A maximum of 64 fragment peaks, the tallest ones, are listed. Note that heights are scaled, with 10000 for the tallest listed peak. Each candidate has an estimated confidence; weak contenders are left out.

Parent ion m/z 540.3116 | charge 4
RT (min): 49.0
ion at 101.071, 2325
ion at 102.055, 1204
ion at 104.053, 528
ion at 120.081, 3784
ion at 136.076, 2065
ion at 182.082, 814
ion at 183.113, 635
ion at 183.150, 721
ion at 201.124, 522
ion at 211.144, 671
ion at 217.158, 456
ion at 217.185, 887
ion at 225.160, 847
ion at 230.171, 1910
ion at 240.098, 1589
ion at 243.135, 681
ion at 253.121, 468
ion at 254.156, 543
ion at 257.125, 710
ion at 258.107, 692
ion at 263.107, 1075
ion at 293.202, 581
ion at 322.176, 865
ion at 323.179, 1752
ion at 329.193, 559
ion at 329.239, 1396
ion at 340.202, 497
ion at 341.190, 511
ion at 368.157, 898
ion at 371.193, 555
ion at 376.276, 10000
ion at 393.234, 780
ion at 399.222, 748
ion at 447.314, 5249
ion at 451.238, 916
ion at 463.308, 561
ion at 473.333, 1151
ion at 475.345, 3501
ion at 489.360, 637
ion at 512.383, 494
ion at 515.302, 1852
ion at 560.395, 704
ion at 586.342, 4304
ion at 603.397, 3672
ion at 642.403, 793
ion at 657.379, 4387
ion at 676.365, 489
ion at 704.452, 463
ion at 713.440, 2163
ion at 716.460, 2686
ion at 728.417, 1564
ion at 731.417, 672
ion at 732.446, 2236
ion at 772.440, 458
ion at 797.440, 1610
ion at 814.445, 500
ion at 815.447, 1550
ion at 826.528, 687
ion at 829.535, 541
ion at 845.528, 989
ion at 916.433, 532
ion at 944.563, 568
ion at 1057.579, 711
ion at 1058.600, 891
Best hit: (tmt)-VADAAASLEQQLEQVK(tmt)
ID confidence: very strong, 99%
Modified residues: a TMT 6/10/11-plex tag on the N-terminus and a TMT 6/10/11-plex tag on K16
Precursor mass error: +5.8 ppm
Matched intensity: 54%
Bond coverage: 12 of 15
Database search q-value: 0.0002
Species: Rattus norvegicus
Peak identities:
ion at 101.071, 2325 (immonium Q)
ion at 102.055, 1204 (immonium E)
ion at 104.053, 528 (none)
ion at 120.081, 3784 (none)
ion at 136.076, 2065 (none)
ion at 182.082, 814 (none)
ion at 183.113, 635 (SL-H2O internal)
ion at 183.150, 721 (none)
ion at 201.124, 522 (SL internal)
ion at 211.144, 671 (none)
ion at 217.158, 456 (none)
ion at 217.185, 887 (none)
ion at 225.160, 847 (none)
ion at 230.171, 1910 (cleaved tag)
ion at 240.098, 1589 (EQ-H2O internal)
ion at 243.135, 681 (LE internal)
ion at 253.121, 468 (none)
ion at 254.156, 543 (none)
ion at 257.125, 710 (QQ internal)
ion at 258.107, 692 (EQ internal)
ion at 263.107, 1075 (none)
ion at 293.202, 581 (none)
ion at 322.176, 865 (none)
ion at 323.179, 1752 (none)
ion at 329.193, 559 (none)
ion at 329.239, 1396 (b1)
ion at 340.202, 497 (none)
ion at 341.190, 511 (none)
ion at 368.157, 898 (none)
ion at 371.193, 555 (LEQ internal)
ion at 376.276, 10000 (y1)
ion at 393.234, 780 (none)
ion at 399.222, 748 (none)
ion at 447.314, 5249 (none)
ion at 451.238, 916 (none)
ion at 463.308, 561 (none)
ion at 473.333, 1151 (none)
ion at 475.345, 3501 (y2)
ion at 489.360, 637 (none)
ion at 512.383, 494 (none)
ion at 515.302, 1852 (b3)
ion at 560.395, 704 (none)
ion at 586.342, 4304 (b4)
ion at 603.397, 3672 (y3)
ion at 642.403, 793 (none)
ion at 657.379, 4387 (b5)
ion at 676.365, 489 (none)
ion at 704.452, 463 (none)
ion at 713.440, 2163 (none)
ion at 716.460, 2686 (none)
ion at 728.417, 1564 (b6)
ion at 731.417, 672 (none)
ion at 732.446, 2236 (y4)
ion at 772.440, 458 (none)
ion at 797.440, 1610 (b7-H2O)
ion at 814.445, 500 (none)
ion at 815.447, 1550 (b7)
ion at 826.528, 687 (none)
ion at 829.535, 541 (none)
ion at 845.528, 989 (y5)
ion at 916.433, 532 (none)
ion at 944.563, 568 (none)
ion at 1057.579, 711 (b9)
ion at 1058.600, 891 (none)

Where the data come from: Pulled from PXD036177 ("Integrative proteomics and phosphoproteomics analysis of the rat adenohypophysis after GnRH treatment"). Organism(s): Rattus norvegicus. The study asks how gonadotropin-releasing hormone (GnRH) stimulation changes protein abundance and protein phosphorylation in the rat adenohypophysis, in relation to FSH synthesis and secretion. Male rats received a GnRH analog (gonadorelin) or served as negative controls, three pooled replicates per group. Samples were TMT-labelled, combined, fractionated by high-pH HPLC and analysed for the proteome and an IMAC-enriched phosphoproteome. Recorded for this sample: material: adenohypophysis; multiplexed conditions: negative control and GnRH (gonadorelin) treated. Digestion of the proteins employed trypsin. Precursors were fragmented using HCD; instrument: Q Exactive HF.